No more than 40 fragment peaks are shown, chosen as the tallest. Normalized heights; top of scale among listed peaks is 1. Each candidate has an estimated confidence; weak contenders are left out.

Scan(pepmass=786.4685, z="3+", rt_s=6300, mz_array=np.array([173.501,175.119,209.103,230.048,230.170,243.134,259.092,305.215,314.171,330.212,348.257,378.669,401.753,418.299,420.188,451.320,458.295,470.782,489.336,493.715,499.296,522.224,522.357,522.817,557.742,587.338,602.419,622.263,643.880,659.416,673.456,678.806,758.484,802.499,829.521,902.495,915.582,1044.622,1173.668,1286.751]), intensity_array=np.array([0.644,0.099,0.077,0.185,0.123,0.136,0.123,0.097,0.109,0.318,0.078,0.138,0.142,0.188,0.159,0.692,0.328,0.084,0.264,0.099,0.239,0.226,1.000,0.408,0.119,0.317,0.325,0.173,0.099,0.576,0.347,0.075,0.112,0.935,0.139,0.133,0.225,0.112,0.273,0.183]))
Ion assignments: y1 +K[+304.2071] (451.320), y2 +A (522.357), y3 +H (659.416), y3^2 (330.212), y4 +V (758.484), y5 +A (829.521), b1 +[+304.2071]-L (418.299), b2 +A (489.336), b3 +L (602.419), b4 +A (673.456), b5 +E (802.499), b6 +L (915.582), b7 +E (1044.622), b8 +E (1173.668), b9 +L (1286.751), y6-H2O^2 (470.782), internal-HA (209.103), internal-EL (243.134), internal-EE (259.092), internal-LAE (314.171), whole tag (305.215)
Top candidate: [+304.2071]-LALAELEELLEAVHAK[+304.2071] - 99%
Elemental formula: C95[13C]14H183N21[15N]4O31
Matched intensity: 63%

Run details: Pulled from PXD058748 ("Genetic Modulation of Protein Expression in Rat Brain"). Biological source: Rattus norvegicus. The sample: material: whole brain. Digested with trypsin. The peptide ions were fragmented by HCD; the mass spectrometer was Orbitrap Fusion.